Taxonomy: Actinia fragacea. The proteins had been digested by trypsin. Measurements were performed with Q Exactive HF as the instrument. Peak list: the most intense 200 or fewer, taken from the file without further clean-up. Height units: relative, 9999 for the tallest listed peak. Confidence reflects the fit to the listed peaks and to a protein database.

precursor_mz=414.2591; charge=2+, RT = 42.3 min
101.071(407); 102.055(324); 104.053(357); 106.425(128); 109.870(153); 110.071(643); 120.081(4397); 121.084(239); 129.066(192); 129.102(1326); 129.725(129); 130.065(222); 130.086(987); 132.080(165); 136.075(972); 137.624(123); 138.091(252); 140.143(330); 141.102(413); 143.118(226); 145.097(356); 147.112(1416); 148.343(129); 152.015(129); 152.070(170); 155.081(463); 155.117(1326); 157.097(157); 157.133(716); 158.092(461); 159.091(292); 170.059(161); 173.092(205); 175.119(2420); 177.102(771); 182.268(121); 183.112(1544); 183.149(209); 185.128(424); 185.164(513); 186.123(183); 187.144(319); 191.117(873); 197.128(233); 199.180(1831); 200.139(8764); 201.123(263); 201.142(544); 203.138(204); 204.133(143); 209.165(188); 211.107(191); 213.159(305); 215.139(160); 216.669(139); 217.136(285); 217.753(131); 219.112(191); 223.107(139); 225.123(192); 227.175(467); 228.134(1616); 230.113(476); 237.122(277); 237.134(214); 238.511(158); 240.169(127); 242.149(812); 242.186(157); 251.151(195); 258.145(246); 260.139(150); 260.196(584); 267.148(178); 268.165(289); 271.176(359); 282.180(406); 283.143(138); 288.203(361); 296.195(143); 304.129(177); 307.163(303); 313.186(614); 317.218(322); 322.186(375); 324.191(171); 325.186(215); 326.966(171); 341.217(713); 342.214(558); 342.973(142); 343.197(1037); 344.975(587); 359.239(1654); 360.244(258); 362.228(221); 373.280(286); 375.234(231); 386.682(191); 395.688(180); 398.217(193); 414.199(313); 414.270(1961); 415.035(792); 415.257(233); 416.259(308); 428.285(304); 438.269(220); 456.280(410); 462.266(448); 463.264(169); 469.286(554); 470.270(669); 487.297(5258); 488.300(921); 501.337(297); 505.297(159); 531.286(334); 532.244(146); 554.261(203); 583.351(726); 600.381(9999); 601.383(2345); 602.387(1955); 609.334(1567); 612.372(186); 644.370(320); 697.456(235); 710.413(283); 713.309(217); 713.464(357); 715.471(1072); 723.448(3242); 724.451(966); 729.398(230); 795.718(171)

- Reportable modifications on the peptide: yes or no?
  No.

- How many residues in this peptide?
  The peptide has 7 residues.

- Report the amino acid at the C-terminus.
  Arginine (R).

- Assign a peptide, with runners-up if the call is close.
  NLLQAIR
Est. probability: 0.95

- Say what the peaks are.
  {"101.071": "Q immonium", "157.133": "AI-CO internal", "158.092": "y1-NH3", "175.119": "y1", "185.128": "AI internal", "199.180": "LL-CO internal", "200.139": "a2", "201.142": "a2 isotope", "211.107": "b2-NH3", "227.175": "LL internal", "228.134": "b2", "242.149": "LQ internal", "271.176": "y2-NH3", "288.203": "y2", "313.186": "LQA internal", "324.191": "b3-NH3", "341.217": "b3", "342.214": "y3-NH3", "359.239": "y3", "360.244": "y3 isotope", "469.286": "y4-H2O", "470.270": "y4-NH3", "487.297": "y4", "488.300": "y4 isotope", "583.351": "y5-NH3", "600.381": "y5", "601.383": "y5 isotope", "713.464": "y6"}

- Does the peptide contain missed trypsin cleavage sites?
  No missed sites.

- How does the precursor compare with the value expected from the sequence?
  From the calculated m/z, 414.2585, an error of +1.4 ppm follows.

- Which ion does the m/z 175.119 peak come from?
  m/z: 175.119 | Ion: y1 | Description: the last residue (R), charge 1+

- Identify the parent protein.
  26S proteasome regulatory subunit RPN3 (LOC116304446, A0A6P8IS90, Actinia tenebrosa), residues 274 to 280 (shared; other genes: 1).